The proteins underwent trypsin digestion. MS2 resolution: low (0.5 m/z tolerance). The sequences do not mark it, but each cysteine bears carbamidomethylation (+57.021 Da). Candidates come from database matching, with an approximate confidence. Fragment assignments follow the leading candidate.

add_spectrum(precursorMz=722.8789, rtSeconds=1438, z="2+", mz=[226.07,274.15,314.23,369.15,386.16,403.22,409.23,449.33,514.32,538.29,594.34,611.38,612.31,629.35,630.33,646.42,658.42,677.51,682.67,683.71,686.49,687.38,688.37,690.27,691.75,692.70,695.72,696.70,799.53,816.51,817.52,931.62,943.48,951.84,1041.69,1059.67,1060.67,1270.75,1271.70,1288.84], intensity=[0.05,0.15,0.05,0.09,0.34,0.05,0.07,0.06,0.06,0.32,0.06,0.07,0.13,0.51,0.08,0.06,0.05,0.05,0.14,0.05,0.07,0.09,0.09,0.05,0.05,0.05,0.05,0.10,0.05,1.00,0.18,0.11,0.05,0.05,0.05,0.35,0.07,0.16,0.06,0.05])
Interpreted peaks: y3 +VER 403.22 | y6 +AAT 646.42 | y8 +GI 816.51 | y9 +D 931.62 | y10 +K 1059.67 | y12 +ND 1288.84 | b3 +RND 386.16 | b4 +K 514.32 | b5 +D 629.35 | b6 +G 686.49 | b12 1270.75 | y10-H2O 1041.69 | b3-NH3 369.15 | b5-H2O 611.38 | b5-NH3 612.31 | a6 658.42 | b5 isotope 630.33 | y8 isotope 817.52 | y10 isotope 1060.67
Potential peptides:
1. RNDKDGIAATVER	99%
PTMs: none | Molecular formula: C58H101N21O22 | Intensity explained: 67% | Cleavages seen: 8 of 12 | Measured neutral mass: 1443.743 Da